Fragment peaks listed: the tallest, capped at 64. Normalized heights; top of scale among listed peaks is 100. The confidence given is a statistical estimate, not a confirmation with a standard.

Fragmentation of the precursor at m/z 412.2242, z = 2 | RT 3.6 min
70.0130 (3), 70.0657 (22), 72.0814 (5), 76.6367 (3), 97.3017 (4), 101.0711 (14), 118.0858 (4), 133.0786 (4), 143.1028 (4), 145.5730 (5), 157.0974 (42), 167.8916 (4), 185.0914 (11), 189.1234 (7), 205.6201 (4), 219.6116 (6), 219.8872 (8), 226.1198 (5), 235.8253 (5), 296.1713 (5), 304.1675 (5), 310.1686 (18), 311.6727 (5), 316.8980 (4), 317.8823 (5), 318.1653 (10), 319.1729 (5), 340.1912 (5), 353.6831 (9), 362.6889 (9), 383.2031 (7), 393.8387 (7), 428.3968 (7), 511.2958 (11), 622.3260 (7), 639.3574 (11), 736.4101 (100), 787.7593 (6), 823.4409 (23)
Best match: SPQKGHAV [confident, 99%]
Modified residues: none; Elemental formula: C35H58N12O11; Monoisotopic mass: 822.4348 Da; Precursor mass error: -1.2 ppm; Matched intensity: 70%; Backbone bonds with an ion: 6 of 7; Taxon: Homo sapiens
What each peak is: 736.4101 -> y7, 157.0974 -> a2, 823.4409 -> prec, 70.0657 -> imm P, 101.0711 -> imm Q, 511.2958 -> y5, 185.0914 -> b2, 639.3574 -> y6, 318.1653 -> b6 2+, 353.6831 -> b7 2+, 383.2031 -> y4, 189.1234 -> y2, 622.3260 -> y6-NH3, 311.6727 -> y6-NH3 2+, 226.1198 -> int(PQ), 72.0814 -> imm V, 118.0858 -> y1

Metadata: The biological source of the sample is Homo sapiens. Recorded for this sample: extract: MHC class I immunoprecipitated peptides. The peptides went into the measurement without being digested by a protease. Data were collected on orbitrap.